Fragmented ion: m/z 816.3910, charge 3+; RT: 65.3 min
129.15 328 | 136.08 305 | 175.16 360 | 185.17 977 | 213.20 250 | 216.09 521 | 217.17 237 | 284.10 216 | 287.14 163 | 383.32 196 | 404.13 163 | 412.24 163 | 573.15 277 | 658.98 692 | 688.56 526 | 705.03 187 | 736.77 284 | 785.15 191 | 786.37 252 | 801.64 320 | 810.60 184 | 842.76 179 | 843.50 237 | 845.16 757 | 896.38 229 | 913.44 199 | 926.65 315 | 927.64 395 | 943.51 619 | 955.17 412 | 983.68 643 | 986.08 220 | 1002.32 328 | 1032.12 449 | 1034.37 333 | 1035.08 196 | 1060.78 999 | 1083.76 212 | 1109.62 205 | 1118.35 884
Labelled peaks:
| m/z | ion |
|---|---|
| 175.16 | y1+ +R |
| 573.15 | y9++ |
| 658.98 | y11++ +GD |
| 801.64 | y14++ +GID |
| 845.16 | y15++ +S |
| 926.65 | y16++ +Y |
| 955.17 | y17++ +G |
| 983.68 | y18++ +G |
| 1032.12 | y19++ +P |
| 688.56 | y19+++ |
| 1060.78 | y20++ +G |
| 1118.35 | y21++ +D |
| 213.20 | b2+ +IV |
| 412.24 | y3-H2O+ |
| 185.17 | a2+ |
| 810.60 | p-H2O+++ |
| 136.08 | Y immonium |
Peptide call: IVDGPGGYSGIDGDEQWAAEVRR (near certain, 99%)
Modified residues: none
Calculated mass: 2446.1513 Da
Matched intensity: 58%
Species: Mycolicibacterium smegmatis
Observed mass: 2446.151 Da
Residues whose order the peaks leave open: I1-V2, G10-D12, G13-D14, E15-R22

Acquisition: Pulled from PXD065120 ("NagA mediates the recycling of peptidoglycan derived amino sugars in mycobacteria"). In terms of species, the sample is from Mycolicibacterium smegmatis. Sample conditions: material: whole cells; medium: Middlebrook 7H9; time: mid-exponential phase (OD600 0.8); genotype: wild type. The protein sample was treated with trypsin for digestion. The mass spectrometer was Orbitrap Fusion. Fragment masses are of low resolution, good to about 0.5 m/z.